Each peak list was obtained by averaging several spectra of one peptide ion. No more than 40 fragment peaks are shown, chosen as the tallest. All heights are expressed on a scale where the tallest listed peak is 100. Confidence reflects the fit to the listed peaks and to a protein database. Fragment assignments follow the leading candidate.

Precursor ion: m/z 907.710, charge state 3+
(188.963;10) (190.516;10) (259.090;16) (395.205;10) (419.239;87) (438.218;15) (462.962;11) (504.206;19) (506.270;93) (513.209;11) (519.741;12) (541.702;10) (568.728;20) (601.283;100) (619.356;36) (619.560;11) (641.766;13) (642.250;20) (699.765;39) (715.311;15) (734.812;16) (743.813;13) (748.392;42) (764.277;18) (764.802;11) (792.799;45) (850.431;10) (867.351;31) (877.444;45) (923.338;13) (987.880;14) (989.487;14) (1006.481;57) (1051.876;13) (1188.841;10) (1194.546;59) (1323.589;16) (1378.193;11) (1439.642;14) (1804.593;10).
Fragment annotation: 419.239 is y(3) +PFR; 506.270 is y(4) +S; 619.356 is y(5) +L; 748.392 is y(6) +E; 877.444 is y(7) +E; 1006.481 is y(8) +E; 1194.546 is y(10) +GM; 1323.589 is y(11) +E; 867.351 is b(6); 513.209 is b(8)^2 +GT; 642.250 is b(10)^2 +EE; 699.765 is b(11)^2 +D; 764.277 is b(12)^2 +E; 792.799 is b(13)^2 +G; 1051.876 is b(17)^2; 438.218 is b(3)-H3PO4; 601.283 is b(4)-H3PO4; 504.206 is b(8)-H2O^2; 568.728 is b(9)-H2O^2; 715.311 is b(12)-H3PO4^2; 743.813 is b(13)-H3PO4^2; 259.090 is internal EE
Peptide call: (+144.10)-HSS(+79.97)YPAGTEEDEGMEEELSPFR, toss-up; (+144.10)-HS(+79.97)SYPAGTEEDEGMEEELSPFR, toss-up

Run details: Organism: Mus musculus. Spectra were acquired by HCD fragmentation.